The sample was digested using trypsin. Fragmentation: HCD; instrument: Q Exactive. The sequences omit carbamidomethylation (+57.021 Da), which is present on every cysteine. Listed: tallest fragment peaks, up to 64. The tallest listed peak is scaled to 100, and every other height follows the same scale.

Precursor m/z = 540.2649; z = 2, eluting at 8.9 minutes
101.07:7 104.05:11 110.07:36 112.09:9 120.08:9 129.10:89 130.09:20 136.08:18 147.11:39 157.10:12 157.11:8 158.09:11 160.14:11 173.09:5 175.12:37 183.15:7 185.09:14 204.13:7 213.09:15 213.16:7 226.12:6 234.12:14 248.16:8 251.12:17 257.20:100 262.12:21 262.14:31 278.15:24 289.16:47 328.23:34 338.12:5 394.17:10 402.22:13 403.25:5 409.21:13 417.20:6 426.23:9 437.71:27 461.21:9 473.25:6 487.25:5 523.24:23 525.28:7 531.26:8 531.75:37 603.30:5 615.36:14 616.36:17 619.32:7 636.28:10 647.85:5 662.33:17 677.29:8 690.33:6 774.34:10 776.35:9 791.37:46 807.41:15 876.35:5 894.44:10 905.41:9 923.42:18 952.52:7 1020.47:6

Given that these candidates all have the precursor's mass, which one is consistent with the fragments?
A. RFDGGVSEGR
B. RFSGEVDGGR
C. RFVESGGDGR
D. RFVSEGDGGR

RFVSEGDGGR (D). Compare the matched b and y ions: 4 for A, 6 for B, 8 for C and 10 for D.

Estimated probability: 0.99
Matched peaks: immonium R-NH3 = 112.09, immonium F = 120.08, y1-H2O = 157.11, y1-NH3 = 158.09, y1 = 175.12, y3 = 289.16, b3 = 403.25, y5 = 461.21, b4-NH3 = 473.25, p-H2O 2+ = 531.26, p-NH3 2+ = 531.75, b5 = 619.32, y7 = 677.29, b7-NH3 = 774.34, y8 = 776.35, b7 = 791.37, b9 = 905.41, y9 = 923.42